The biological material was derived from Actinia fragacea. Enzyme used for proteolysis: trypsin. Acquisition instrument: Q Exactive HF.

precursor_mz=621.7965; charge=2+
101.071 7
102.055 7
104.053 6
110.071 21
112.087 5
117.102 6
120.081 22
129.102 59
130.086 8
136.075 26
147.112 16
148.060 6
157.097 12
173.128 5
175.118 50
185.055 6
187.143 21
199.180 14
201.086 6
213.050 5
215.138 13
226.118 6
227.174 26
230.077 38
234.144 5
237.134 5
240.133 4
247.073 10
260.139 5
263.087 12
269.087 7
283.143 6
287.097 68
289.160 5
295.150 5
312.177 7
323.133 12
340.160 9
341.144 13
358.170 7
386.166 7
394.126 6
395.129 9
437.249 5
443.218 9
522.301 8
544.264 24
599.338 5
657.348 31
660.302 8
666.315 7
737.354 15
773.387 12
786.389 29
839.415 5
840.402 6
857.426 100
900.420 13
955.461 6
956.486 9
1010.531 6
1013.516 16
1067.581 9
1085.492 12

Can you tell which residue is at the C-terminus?
R, arginine.

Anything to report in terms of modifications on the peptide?
No modification to report.

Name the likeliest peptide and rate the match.
DNGVAELTMHR
Chance of being right: 0.99

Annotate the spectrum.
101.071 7 ?
102.055 7 immonium E
104.053 6 immonium M
110.071 21 immonium H
112.087 5 immonium R-NH3
117.102 6 ?
120.081 22 ?
129.102 59 GV-CO internal
130.086 8 ?
136.075 26 ?
147.112 16 ?
148.060 6 ?
157.097 12 GV internal
173.128 5 ?
175.118 50 y1
185.055 6 ?
187.143 21 LT-CO internal
199.180 14 ?
201.086 6 AE internal
213.050 5 b2-NH3
215.138 13 LT internal
226.118 6 ?
227.174 26 ?
230.077 38 b2
234.144 5 ?
237.134 5 ?
240.133 4 ?
247.073 10 ?
260.139 5 ?
263.087 12 ?
269.087 7 b3-H2O
283.143 6 ?
287.097 68 b3
289.160 5 ?
295.150 5 y2-NH3
312.177 7 y2
323.133 12 ?
340.160 9 ?
341.144 13 ?
358.170 7 a4
386.166 7 b4
394.126 6 ?
395.129 9 ?
437.249 5 ?
443.218 9 y3
522.301 8 ?
544.264 24 y4
599.338 5 ?
657.348 31 y5
660.302 8 ?
666.315 7 ?
737.354 15 ?
773.387 12 ?
786.389 29 y6
839.415 5 y7-H2O
840.402 6 y7-NH3
857.426 100 y7
900.420 13 ?
955.461 6 ?
956.486 9 y8
1010.531 6 ?
1013.516 16 y9
1067.581 9 ?
1085.492 12 ?

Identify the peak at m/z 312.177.
The signal at m/z 312.177 corresponds to y2, namely the last 2 residues (HR), charge 1+.